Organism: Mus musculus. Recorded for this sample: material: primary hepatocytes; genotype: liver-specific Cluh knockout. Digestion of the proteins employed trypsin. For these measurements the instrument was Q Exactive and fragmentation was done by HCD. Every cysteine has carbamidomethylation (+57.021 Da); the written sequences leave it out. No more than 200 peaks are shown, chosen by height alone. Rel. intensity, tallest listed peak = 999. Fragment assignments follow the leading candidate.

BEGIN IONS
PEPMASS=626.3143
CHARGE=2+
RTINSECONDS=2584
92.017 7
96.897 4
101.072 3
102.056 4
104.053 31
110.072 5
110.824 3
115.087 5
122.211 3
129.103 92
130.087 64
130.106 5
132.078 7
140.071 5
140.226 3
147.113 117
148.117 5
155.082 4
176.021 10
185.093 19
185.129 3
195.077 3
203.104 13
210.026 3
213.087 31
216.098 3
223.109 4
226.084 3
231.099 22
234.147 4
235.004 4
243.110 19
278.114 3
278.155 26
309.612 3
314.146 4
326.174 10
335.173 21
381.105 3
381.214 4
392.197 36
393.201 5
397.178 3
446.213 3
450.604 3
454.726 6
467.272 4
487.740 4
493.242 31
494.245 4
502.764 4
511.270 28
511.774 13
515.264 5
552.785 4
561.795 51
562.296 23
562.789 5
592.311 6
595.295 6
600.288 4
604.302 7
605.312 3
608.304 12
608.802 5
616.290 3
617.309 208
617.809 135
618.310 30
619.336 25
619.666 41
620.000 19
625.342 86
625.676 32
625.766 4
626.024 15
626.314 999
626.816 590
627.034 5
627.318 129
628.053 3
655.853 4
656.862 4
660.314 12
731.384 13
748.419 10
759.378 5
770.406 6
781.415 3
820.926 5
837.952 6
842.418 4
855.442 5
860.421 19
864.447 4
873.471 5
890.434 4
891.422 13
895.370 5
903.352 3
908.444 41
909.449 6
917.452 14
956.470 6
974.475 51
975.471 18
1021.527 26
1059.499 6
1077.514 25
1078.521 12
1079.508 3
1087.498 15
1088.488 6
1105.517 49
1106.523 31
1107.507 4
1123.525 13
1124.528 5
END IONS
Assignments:
147.113  y1
278.155  y2
335.173  y3
392.197  y4
493.242  y5
592.311  y6
748.419  y7
908.444  y8
454.726  y8++
1021.527  y9
511.270  y9++
561.795  y10++
231.099  b2
660.314  b5
759.378  b6
860.421  b7
917.452  b8
974.475  b9
487.740  b9++
1105.517  b10
129.103  y1-H2O
130.087  y1-NH3
731.384  y7-NH3
890.434  y8-H2O
891.422  y8-NH3
446.213  y8-NH3++
502.764  y9-NH3++
552.785  y10-H2O++
213.087  b2-H2O
326.174  b3-H2O
842.418  b7-H2O
956.470  b9-H2O
1087.498  b10-H2O
1088.488  b10-NH3
102.056  a1
203.104  a2
1077.514  a10
617.309  parent-H2O++
626.314  parent++
216.098  internal TGG
104.053  immonium M
130.106  y1-H2O isotope
148.117  y1 isotope
393.201  y4 isotope
494.245  y5 isotope
511.774  y9++ isotope
562.296  y10++ isotope
617.809  parent-H2O++ isotope
618.310  parent-H2O++ 2nd isotope
626.816  parent++ isotope
627.318  parent++ 2nd isotope
909.449  y8 isotope
975.471  b9 isotope
1078.521  a10 isotope
1106.523  b10 isotope
ID: ETICRVTGGMK (0.99)
Modified residues: only the fixed ones | Elemental formula: C50H90N16O17S2 | Monoisotopic mass: 1250.6111 Da | Error: +2.3 ppm | Matched intensity: 86% | Bond coverage: 10 of 10 | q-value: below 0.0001 | From protein: Small ribosomal subunit protein uS11 (Rps14, P62264) | Position in protein: 51-61 | Species: Mus musculus